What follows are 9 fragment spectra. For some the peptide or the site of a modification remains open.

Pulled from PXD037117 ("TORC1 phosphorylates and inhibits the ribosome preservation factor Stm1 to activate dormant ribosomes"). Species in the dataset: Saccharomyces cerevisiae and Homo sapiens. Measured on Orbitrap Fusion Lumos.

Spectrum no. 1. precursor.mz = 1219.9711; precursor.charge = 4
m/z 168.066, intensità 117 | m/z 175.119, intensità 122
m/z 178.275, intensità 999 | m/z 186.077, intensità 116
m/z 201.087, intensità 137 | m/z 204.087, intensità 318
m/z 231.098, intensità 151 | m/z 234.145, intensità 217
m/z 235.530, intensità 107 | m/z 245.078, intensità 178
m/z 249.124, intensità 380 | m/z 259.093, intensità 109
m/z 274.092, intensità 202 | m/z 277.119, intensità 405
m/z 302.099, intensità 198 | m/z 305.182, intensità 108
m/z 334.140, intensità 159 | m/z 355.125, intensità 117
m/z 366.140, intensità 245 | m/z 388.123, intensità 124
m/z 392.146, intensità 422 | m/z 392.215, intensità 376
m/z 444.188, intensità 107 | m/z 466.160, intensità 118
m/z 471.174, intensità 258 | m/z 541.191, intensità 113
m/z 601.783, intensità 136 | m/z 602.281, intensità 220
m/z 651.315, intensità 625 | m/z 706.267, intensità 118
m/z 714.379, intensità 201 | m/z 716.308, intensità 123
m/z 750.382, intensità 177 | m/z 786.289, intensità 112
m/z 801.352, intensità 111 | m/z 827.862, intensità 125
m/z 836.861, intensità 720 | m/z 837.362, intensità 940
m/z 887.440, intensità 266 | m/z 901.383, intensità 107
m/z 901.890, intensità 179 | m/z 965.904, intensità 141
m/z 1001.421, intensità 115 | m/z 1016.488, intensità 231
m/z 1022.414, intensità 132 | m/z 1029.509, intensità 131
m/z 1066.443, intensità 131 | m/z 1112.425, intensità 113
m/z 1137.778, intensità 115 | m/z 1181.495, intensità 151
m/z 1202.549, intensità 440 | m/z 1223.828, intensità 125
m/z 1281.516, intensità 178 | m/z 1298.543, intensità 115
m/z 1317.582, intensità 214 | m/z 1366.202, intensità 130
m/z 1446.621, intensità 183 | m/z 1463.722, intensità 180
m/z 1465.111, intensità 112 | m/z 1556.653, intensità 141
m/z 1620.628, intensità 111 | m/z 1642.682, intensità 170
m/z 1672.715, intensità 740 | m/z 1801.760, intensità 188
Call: unidentified

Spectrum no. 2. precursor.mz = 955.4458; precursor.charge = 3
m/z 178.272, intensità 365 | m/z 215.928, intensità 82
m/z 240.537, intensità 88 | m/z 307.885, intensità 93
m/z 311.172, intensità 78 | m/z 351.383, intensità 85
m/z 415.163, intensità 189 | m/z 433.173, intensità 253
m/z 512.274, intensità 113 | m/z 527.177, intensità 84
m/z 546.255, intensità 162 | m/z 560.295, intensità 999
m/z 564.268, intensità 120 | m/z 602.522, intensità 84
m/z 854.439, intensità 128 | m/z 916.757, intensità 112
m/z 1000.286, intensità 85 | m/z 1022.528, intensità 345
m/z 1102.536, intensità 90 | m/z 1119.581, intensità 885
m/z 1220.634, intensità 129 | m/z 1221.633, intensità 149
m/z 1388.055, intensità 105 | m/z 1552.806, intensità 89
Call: no peptide assigned

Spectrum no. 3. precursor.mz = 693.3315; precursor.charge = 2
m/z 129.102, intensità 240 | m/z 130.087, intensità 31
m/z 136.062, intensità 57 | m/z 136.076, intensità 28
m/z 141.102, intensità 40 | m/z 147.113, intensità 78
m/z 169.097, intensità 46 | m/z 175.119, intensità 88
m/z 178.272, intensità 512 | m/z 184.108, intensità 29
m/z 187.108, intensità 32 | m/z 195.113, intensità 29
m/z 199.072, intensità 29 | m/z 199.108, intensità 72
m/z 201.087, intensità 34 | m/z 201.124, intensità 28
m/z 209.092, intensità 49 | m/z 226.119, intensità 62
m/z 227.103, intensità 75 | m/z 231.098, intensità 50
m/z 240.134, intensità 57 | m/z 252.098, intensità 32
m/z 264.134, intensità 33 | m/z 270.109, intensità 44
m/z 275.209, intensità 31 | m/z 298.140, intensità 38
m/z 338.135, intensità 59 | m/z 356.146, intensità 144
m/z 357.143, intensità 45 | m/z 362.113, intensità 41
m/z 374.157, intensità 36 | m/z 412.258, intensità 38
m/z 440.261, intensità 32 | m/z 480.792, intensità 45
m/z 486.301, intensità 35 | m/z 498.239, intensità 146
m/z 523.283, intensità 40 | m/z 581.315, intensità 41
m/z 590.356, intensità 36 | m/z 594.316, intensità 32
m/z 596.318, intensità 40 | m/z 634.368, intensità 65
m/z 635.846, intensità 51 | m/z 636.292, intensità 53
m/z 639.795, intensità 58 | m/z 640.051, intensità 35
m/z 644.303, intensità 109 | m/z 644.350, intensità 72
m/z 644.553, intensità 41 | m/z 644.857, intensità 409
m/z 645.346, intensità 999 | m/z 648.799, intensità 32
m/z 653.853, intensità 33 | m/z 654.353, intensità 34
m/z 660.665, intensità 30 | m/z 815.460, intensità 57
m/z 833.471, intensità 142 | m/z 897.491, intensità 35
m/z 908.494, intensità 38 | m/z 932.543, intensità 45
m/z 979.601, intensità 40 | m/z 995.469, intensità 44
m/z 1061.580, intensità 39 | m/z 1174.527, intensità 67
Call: [Acetyl]-T[Phospho]TEVGSVSEVKK (confidence 50%); alternatively [Acetyl]-TT[Phospho]EVGSVSEVKK (confidence 45%)
Localization is not certain.
Peak assignments for the first candidate: 129.102 -> y1-H2O, 130.087 -> y1-NH3, 147.113 -> y1, 227.103 -> b2-H3PO4, 275.209 -> y2, 356.146 -> b3-H3PO4, 357.143 -> b3-H3PO4 13C, 486.301 -> y4-NH3, 590.356 -> y5, 644.350 -> prec-H3PO4++, 815.460 -> y8-H2O, 833.471 -> y8, 932.543 -> y9, 1061.580 -> y10

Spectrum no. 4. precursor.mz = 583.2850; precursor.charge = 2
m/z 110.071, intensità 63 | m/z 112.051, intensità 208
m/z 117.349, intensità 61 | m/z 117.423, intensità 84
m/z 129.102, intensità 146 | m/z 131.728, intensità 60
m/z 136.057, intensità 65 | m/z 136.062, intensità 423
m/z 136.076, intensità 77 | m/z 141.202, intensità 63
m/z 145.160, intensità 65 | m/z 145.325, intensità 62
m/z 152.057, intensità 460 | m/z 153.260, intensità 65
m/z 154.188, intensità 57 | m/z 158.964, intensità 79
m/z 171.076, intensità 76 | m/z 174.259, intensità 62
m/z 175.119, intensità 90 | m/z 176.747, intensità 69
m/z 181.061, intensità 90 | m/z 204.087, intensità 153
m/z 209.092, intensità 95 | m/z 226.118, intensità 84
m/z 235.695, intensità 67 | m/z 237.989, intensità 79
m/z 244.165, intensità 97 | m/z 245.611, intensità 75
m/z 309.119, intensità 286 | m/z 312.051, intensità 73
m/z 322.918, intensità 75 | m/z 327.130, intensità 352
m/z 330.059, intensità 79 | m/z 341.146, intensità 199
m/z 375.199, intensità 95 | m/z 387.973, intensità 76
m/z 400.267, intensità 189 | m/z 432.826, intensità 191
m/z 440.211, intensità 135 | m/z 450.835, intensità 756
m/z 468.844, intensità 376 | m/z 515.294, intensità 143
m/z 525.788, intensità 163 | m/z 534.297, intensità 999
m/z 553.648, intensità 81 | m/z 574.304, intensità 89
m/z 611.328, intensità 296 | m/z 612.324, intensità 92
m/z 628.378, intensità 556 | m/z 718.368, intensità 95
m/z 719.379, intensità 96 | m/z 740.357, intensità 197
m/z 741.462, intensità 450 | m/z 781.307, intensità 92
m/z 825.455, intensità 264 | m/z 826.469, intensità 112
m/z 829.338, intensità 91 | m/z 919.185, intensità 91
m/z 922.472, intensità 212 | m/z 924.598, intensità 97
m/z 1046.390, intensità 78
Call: [Acetyl]-SS[Phospho]QIIDRPK (confidence 50%); alternatively [Acetyl]-S[Phospho]SQIIDRPK (confidence 50%)
Localization is not certain.
Peak assignments for the first candidate: 129.102 -> y1-H2O, 244.165 -> y2, 327.130 -> b3-H3PO4, 400.267 -> y3, 440.211 -> b4-H3PO4, 515.294 -> y4, 534.297 -> prec-H3PO4++, 628.378 -> y5, 741.462 -> y6

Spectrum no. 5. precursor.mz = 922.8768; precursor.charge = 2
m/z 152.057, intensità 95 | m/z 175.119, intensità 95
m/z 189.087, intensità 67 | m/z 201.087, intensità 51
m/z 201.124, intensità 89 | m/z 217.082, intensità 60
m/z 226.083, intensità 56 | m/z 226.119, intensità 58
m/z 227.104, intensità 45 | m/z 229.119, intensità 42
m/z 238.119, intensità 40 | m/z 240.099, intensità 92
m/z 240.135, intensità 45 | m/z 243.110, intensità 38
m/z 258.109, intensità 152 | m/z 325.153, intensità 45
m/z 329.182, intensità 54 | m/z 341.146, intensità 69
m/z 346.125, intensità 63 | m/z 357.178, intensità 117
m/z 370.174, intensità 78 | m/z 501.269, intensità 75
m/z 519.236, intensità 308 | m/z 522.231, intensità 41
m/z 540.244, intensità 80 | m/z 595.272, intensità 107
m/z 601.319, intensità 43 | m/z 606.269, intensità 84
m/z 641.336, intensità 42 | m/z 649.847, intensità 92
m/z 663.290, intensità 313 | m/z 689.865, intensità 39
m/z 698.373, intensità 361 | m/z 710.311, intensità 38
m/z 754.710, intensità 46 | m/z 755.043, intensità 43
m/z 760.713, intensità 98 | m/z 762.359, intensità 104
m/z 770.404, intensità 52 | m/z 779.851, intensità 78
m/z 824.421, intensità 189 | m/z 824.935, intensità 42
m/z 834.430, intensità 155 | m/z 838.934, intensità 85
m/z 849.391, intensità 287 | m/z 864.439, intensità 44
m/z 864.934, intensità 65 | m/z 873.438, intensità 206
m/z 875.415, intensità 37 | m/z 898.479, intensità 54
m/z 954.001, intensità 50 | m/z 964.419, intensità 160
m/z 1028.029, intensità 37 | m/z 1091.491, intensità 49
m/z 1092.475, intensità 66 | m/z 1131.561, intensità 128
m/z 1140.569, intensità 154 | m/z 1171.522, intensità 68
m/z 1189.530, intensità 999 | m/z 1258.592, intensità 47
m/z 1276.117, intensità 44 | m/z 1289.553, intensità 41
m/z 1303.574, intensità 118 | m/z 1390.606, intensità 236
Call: TSS[Phospho]VSNPQDSVGSPC[Carbamidomethyl]SR (confidence 90%)
Modifications: phosphorylation on S3 and carbamidomethylation on C15; Residues the ladder does not order: T1-S2, S3-V4, P14-S16
Peak assignments: 175.119 -> y1, 189.087 -> b2, 226.119 -> int. PQ, 258.109 -> b3-H3PO4, 341.146 -> int. PQD, 357.178 -> b4-H3PO4, 519.236 -> y4, 595.272 -> y11++, 606.269 -> y5, 663.290 -> y6, 762.359 -> y7, 779.851 -> y15-H3PO4++, 849.391 -> y8, 964.419 -> y9, 1092.475 -> y10, 1171.522 -> y11-H2O, 1189.530 -> y11, 1303.574 -> y12, 1390.606 -> y13

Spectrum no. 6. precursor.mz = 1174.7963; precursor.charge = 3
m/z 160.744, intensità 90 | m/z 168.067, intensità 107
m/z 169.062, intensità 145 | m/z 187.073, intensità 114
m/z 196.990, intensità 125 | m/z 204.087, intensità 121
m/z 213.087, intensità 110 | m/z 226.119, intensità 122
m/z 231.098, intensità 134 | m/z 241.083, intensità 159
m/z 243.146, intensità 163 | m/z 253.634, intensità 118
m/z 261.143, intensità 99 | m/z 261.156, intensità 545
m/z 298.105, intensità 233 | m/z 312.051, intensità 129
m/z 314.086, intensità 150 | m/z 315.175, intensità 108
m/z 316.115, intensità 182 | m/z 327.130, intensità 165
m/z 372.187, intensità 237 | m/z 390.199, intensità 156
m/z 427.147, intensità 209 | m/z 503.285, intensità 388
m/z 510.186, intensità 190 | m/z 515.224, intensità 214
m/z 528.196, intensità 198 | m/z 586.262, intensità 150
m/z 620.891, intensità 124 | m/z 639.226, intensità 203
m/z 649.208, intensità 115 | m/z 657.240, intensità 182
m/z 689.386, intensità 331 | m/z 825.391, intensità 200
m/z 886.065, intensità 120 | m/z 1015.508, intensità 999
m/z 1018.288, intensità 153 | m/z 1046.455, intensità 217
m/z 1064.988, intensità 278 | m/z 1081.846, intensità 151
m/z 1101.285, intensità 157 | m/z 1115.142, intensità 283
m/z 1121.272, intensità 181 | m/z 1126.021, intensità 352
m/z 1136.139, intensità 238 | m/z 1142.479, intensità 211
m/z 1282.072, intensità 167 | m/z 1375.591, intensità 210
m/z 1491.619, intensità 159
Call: unknown

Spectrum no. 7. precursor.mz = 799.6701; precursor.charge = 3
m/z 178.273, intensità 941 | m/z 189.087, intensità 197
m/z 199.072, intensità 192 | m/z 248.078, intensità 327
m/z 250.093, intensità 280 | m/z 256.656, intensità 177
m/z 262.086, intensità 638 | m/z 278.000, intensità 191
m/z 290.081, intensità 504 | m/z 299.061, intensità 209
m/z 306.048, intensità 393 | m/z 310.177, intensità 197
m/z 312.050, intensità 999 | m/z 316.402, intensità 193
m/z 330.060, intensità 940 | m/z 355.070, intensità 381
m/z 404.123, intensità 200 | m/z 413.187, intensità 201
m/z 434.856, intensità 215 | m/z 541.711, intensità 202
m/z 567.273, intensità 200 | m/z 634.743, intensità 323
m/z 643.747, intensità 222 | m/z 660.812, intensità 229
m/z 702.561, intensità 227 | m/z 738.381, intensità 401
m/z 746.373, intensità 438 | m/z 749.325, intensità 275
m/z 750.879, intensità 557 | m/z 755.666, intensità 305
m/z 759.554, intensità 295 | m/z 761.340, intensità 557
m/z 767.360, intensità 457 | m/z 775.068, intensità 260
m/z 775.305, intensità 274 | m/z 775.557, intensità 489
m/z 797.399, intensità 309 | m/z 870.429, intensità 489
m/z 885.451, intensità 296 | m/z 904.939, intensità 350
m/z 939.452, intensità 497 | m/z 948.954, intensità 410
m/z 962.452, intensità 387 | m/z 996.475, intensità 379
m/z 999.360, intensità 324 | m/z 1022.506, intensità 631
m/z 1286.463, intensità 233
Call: C[Carbamidomethyl]ENSS[Phospho]FTNVQQHFQAQTYK (confidence 75%); alternatively C[Carbamidomethyl]ENS[Phospho]SFTNVQQHFQAQTYK (confidence 20%)
Localization is not certain.
Peak assignments for the first candidate: 262.086 -> a2, 290.081 -> b2, 310.177 -> y2, 404.123 -> b3, 413.187 -> int. QHF, 567.273 -> y9-NH3++, 738.381 -> y6, 746.373 -> y12++, 870.429 -> y14++, 885.451 -> y7, 904.939 -> y15-H3PO4++, 1022.506 -> y8

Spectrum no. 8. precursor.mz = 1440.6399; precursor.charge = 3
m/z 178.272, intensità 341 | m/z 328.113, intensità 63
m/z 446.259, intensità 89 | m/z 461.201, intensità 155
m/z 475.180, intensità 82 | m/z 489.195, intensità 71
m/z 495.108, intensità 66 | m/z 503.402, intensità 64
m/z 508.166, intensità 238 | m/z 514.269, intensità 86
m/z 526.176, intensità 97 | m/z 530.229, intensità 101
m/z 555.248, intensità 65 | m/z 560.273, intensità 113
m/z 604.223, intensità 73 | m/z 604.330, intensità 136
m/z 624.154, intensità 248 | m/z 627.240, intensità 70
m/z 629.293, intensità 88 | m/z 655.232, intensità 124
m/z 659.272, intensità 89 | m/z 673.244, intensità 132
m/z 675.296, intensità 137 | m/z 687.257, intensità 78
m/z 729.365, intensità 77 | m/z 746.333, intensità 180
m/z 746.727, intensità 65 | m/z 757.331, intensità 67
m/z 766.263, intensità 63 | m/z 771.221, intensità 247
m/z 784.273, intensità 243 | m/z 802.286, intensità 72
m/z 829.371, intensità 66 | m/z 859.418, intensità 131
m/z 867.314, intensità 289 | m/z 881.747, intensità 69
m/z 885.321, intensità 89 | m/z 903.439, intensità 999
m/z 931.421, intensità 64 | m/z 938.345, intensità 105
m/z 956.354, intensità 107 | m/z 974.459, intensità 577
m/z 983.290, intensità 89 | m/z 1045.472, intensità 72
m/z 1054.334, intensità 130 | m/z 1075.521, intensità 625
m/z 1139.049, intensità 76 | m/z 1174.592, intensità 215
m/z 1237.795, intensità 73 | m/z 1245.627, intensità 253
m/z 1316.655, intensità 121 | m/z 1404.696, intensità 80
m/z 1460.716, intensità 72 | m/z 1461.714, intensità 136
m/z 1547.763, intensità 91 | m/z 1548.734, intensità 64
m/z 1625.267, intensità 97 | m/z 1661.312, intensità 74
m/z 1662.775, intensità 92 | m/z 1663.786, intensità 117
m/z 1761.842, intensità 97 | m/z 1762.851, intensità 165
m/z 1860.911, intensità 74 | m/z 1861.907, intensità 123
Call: unknown

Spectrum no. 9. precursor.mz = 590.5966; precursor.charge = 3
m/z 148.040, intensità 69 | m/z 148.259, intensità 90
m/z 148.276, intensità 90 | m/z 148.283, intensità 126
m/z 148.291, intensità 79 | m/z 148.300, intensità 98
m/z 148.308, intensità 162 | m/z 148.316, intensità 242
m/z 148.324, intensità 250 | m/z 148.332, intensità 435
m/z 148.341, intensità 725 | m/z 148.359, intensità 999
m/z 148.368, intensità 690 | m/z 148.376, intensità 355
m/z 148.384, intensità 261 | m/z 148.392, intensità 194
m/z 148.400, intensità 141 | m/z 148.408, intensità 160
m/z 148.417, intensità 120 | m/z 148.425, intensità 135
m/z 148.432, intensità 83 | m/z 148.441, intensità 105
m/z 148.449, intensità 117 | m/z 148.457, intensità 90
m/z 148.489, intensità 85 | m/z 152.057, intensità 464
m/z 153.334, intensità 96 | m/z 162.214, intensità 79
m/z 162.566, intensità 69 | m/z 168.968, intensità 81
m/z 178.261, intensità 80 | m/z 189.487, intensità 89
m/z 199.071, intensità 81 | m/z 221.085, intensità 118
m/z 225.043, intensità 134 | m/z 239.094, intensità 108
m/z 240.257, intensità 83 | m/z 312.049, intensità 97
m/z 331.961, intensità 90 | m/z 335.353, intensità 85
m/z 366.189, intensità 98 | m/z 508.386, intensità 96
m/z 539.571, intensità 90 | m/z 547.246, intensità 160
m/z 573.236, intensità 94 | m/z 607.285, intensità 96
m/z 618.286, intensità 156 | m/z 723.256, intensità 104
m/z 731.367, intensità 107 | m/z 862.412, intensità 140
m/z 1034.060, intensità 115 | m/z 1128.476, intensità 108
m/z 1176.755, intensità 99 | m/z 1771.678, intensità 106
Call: unknown